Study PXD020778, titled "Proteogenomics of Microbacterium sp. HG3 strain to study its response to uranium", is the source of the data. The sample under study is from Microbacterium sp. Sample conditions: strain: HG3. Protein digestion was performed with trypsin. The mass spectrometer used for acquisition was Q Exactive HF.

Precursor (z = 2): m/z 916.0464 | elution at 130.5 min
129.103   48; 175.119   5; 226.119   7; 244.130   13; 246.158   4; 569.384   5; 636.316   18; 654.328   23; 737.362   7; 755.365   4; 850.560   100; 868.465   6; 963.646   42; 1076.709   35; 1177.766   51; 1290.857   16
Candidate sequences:
* (-17.03)-QWDKLTILPIAPLLAR: almost certain
Calculated monoisotopic mass: 1830.0767 Da
Error: +0.8 ppm
Matched intensity: 86%
Bonds covered: 8 of 15
Ion assignments:
- 175.119: y1
- 246.158: y2
- 569.384: y5
- 850.560: y8
- 963.646: y9
- 1076.709: y10
- 1177.766: y11
- 1290.857: y12
- 654.328: b5
- 755.365: b6
- 868.465: b7
- 636.316: b5-H2O
- 737.362: b6-H2O
- 244.130: int DK